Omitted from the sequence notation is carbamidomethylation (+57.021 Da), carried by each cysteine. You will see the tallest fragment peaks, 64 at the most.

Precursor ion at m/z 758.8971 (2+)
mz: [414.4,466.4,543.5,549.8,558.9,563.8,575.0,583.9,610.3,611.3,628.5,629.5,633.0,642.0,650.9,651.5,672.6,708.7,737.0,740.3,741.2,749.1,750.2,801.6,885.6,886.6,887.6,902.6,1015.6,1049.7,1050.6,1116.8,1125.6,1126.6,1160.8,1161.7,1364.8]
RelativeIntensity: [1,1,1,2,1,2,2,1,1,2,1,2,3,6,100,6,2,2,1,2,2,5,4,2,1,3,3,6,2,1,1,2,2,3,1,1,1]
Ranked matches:
1) TDPSTLTEEEVR[+6.0201]K[+6.0201] | 99%
PTMs: a heavy SILAC label on R12 and a heavy SILAC label on K13
Explained intensity: 67%
Bond coverage: 8 of 12
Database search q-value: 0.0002
Protein match: Monofunctional C1-tetrahydrofolate synthase, mitochondrial (Mthfd1l, Q3V3R1)
Neutral mass: 1515.780 Da
Residues whose order the peaks leave open: T1-D2, P3-T5, V11-R12
Annotation:
414.4 → y3
543.5 → y4
672.6 → y5
801.6 → y6
902.6 → y7
1015.6 → y8
650.9 → y11++
1364.8 → b12
642.0 → y11-H2O++

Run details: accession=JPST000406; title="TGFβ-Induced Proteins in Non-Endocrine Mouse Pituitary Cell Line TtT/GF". In terms of species, the sample is from Mus musculus. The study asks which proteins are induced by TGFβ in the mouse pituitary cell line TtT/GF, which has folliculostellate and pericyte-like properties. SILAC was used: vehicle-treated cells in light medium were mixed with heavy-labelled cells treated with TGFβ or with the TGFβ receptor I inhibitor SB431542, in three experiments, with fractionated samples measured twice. Sample details: strain: TtT/GF; material: cultured cells; silac mix: vehicle (light) and SB431542 TGFβ receptor I inhibitor (heavy); fraction: fraction 4. The proteins had been digested by trypsin. Spectrometer: LTQ Orbitrap. Fragment masses are of low resolution, good to about 0.5 m/z.